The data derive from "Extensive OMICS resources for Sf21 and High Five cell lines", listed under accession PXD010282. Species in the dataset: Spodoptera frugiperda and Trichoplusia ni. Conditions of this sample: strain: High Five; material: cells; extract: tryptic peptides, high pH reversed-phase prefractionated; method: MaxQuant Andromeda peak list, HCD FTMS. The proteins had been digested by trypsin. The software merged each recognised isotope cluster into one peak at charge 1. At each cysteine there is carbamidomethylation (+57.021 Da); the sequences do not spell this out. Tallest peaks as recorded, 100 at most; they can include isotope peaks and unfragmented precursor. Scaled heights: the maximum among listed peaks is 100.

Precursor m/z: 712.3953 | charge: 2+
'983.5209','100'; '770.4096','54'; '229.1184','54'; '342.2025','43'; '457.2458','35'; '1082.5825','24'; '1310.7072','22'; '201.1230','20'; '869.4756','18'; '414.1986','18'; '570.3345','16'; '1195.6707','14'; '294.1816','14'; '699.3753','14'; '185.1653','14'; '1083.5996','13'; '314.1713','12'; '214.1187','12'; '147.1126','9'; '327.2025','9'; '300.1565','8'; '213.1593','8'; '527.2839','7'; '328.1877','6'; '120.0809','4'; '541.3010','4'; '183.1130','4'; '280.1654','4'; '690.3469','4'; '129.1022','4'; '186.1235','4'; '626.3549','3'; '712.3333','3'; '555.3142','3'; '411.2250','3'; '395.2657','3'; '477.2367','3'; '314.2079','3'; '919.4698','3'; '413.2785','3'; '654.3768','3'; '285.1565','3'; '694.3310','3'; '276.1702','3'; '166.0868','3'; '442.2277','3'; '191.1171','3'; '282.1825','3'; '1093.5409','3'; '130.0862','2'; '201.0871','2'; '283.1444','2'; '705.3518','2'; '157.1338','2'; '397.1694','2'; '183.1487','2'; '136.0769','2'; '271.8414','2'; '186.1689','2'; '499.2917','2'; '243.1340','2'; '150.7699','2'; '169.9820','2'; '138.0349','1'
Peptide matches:
1. IDLVNVAEIYFK (0.99)
Modifications: none
Precursor error: +0.1 ppm
Share of listed intensity explained: 87%
Bond coverage: 11 of 11
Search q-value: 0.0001
From protein: Immunoglobulin-binding protein 1 (LOC113496598, A0A7E5VU46)
Measured neutral mass: 1422.776 Da
Residues the ladder does not order: none
Explained peaks: 120.0809 -> immonium F; 129.1022 -> y1-H2O; 130.0862 -> y1-NH3; 136.0769 -> immonium Y; 147.1126 -> y1; 185.1653 -> int(LV-CO); 186.1235 -> int(VN-CO); 186.1689 -> int(LV-CO) isotope; 201.0871 -> int(AE); 201.1230 -> a2; 213.1593 -> int(LV); 214.1187 -> int(VN); 229.1184 -> b2; 243.1340 -> int(EI); 276.1702 -> y2-H2O; 285.1565 -> int(NVA); 294.1816 -> y2; 300.1565 -> int(VAE); 314.1713 -> int(AEI); 314.2079 -> a3; 327.2025 -> int(LVN); 328.1877 -> int(DLV); 342.2025 -> b3; 414.1986 -> int(NVAE); 442.2277 -> int(DLVN); 457.2458 -> y3; 477.2367 -> int(AEIY); 555.3142 -> b5; 570.3345 -> y4; 654.3768 -> b6; 699.3753 -> y5; 770.4096 -> y6; 869.4756 -> y7; 983.5209 -> y8; 1082.5825 -> y9; 1195.6707 -> y10; 1310.7072 -> y11